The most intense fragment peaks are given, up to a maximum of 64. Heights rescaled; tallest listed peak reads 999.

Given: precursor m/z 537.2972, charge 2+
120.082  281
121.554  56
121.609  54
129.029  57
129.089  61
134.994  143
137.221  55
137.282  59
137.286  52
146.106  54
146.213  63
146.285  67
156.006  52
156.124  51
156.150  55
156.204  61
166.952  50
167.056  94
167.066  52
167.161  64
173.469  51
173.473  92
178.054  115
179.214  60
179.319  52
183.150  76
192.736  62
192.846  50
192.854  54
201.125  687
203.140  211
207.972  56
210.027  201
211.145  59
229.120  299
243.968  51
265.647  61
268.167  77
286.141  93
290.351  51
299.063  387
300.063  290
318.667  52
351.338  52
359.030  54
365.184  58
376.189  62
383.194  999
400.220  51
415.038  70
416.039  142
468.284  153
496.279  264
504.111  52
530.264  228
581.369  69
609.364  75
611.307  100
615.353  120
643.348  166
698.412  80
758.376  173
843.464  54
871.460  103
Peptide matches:
- DIFPLGDILA - 98%
Modified residues: none
Theoretical neutral mass: 1072.5805 Da
Precursor mass error: -0.6 ppm
Share of listed intensity explained: 48%
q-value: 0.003
From protein: Putative hydroxylamine oxidoreductase hao (hao, Q1Q5N7)
Protein positions: 432-441
Organism: Kuenenia stuttgartiensis
Peptide ends: one end was not made by the enzyme
Fragment matches:
120.08,F immonium
201.13,a2
203.14,y2
229.12,b2
268.17,PLG internal
286.14,LGD internal
376.19,b3
383.19,PLGD internal
496.28,PLGDI internal
609.36,PLGDIL internal
615.35,a6
643.35,b6
698.41,y7
758.38,b7
843.46,a8
871.46,b8

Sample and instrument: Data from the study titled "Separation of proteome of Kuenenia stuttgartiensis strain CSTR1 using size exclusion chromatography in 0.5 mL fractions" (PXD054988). This one is from Candidatus Kuenenia stuttgartensis. French press lysis, SEC (Superdex 200, 100 mM ammonium bicarbonate), GAPDH internal standard, DTT/IAA, trypsin digestion, C18 desalting, nano-LC-MS/MS on Orbitrap Fusion, 60 min gradient. Conditions of this sample: run type: fraction series; strain: CSTR1; material: cell extract; extract: size exclusion fraction F3 (0.5 mL); fraction: F3. Protease used: trypsin. Data were collected with HCD fragmentation on Orbitrap Fusion.